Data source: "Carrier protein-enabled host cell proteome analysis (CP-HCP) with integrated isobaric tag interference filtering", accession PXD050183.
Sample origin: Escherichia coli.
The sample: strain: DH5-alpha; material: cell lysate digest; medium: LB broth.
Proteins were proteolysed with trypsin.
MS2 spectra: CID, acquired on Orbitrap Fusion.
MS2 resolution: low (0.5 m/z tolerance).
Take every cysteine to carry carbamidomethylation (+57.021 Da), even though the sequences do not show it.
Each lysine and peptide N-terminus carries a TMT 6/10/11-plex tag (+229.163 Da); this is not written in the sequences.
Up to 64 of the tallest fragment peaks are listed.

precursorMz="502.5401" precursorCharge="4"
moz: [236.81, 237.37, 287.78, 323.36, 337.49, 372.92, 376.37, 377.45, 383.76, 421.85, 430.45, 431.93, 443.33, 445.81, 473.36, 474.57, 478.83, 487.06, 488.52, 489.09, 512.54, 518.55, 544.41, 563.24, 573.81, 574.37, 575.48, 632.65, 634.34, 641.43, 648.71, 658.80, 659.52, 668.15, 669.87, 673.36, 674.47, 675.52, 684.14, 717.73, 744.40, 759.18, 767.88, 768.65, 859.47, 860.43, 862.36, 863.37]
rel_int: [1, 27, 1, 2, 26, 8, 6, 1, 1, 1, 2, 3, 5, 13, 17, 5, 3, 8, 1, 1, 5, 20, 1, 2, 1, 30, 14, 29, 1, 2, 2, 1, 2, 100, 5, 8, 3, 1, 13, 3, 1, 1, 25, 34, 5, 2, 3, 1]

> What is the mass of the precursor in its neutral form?
2006.131 Da [(m/z − 1.00728) × 4].

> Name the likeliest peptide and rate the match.
VNMVADLWHAPAPK
ID confidence: 99%
Lower-ranked matches: none close

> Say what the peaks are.
y2++ (237.37); b4++ (337.49); y1 (376.37); y1 13C (377.45); b2 (443.33); y10+++ (445.81); y2 (473.36); b7++ (487.06); y7++ (518.55); b3 (574.37); b3 13C (575.48); y9++ (632.65); y10++ (668.15); b4 (673.36); b4 13C (674.47); b10++ (684.14); y11++ (717.73); b12++ (767.88); b6 (859.47); b6 13C (860.43)

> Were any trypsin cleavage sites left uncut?
No site was missed.